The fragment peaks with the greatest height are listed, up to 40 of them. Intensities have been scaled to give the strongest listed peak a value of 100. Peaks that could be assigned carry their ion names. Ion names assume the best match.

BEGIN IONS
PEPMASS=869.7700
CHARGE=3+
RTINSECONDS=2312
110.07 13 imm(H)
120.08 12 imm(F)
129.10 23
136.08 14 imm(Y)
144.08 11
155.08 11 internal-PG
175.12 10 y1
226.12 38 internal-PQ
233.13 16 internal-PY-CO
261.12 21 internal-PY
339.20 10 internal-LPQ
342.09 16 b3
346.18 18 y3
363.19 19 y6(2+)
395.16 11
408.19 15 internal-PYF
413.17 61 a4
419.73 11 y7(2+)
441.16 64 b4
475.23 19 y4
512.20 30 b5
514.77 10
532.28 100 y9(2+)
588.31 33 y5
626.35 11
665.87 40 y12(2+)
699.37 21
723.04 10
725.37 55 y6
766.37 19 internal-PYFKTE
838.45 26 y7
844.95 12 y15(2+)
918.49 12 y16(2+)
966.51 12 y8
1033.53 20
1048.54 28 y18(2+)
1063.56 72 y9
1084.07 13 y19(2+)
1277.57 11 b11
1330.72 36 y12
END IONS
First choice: (-17.03)-QDDVAPYFKTEPGLPQIHLEGNR
P(correct): 0.99
Modifications: cyclisation to pyroglutamate on the N-terminus; Share of listed intensity explained: 88%; From protein: Protein sidekick-1 (SDK1, Q7Z5N4); Location: 99-121; Species: Homo sapiens; Measured neutral mass: 2606.288 Da; Order taken from the database: Q1-D3, P6-Y7, K9-E11, P12-L14, G21-N22

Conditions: Derived from Homo sapiens. Sample details: material: urine; clinical group: healthy; extract: protein fraction (ultrafiltration retentate, digested); fraction: fraction 6; method: LC-MS/MS, Q Exactive. Tandem mass spectra were obtained by HCD.